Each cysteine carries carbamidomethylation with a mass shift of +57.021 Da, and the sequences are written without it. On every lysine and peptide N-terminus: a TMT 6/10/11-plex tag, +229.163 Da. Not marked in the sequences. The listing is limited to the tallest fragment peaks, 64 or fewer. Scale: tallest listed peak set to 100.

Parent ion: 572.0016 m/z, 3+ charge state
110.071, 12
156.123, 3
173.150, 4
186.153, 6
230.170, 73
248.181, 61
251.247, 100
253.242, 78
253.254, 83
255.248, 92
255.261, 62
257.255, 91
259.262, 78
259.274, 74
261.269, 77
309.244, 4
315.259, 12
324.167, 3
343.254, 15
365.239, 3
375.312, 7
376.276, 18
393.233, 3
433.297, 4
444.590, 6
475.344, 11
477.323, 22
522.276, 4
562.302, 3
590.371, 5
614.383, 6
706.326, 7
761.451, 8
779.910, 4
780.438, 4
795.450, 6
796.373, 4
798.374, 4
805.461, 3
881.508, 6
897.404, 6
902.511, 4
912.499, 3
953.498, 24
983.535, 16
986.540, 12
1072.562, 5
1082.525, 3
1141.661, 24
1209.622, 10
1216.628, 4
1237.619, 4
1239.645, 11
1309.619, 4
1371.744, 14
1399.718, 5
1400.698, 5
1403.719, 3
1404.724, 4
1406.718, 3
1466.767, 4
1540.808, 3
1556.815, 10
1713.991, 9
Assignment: IPSREPSQDVK, strong, 90%
Mods: only the fixed ones
Calculated mass: 1712.9827 Da
Error: +0.2 ppm
Matched intensity: 14%
Bond coverage: 6 of 10
From protein: Coiled-coil-helix-coiled-coil-helix domain-containing protein 3, mitochondrial (MGAL_10B029209, A0A8B6HGJ1)
Protein's organism: Mytilus galloprovincialis
Observed mass: 1712.983 Da
Identified fragments: 230.170 (whole tag), 376.276 (y1), 343.254 (b1), 1371.744 (y10), 315.259 (a1), 1239.645 (b9), 475.344 (y2), 1713.991 (parent), 795.450 (b5-NH3), 590.371 (y3), 902.511 (y6), 805.461 (y5)

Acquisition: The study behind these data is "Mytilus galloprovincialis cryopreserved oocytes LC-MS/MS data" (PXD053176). This sample is of Mytilus galloprovincialis origin. Conditions of this sample: material: oocytes; multiplexed conditions: seawater control, DMSO 1.5 M, ethylene glycol 1.5 M, each cryoprotectant with flash freezing or monitored slow freezing; fraction: 5. Proteins were subjected to digestion with trypsin. The experiment used LTQ Orbitrap Elite as its mass spectrometer.